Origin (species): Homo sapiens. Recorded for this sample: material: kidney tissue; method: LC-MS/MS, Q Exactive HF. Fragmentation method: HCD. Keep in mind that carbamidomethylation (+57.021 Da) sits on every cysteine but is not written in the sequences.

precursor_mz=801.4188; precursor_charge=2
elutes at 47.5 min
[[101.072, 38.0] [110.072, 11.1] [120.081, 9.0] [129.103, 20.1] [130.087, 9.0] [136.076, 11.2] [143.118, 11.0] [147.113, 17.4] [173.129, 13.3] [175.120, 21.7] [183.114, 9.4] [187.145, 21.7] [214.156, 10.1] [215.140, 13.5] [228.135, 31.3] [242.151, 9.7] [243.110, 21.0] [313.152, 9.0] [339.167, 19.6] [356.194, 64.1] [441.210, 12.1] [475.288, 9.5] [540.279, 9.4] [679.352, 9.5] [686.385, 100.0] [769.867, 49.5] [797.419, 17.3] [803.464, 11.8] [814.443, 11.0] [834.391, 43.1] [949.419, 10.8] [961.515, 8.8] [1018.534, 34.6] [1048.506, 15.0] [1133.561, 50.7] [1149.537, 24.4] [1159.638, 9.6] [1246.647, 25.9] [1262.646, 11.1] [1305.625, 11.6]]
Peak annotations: 686.385 [y6]; 356.194 [b3]; 1133.561 [y10]; 101.072 [immonium Q]; 1018.534 [y9]; 228.135 [b2]; 1246.647 [y11]; 243.110 [int. NQ]; 129.103 [y1-H2O]; 339.167 [b3-NH3]; 147.113 [y1]; 797.419 [y7-NH3]; 441.210 [int. QPNT]; 814.443 [y7]; 214.156 [int. QL-CO]; 242.151 [int. QL]; 475.288 [y4]; 540.279 [int. PNTQV]; 313.152 [int. PNT]; 120.081 [immonium F]; 130.087 [y1-NH3]; 961.515 [y8]
Assignment: LNQLDGFQPNTQVK - 0.99
PTMs: none | Theoretical neutral mass: 1600.8209 Da | Matched intensity: 63% | Organism: Homo sapiens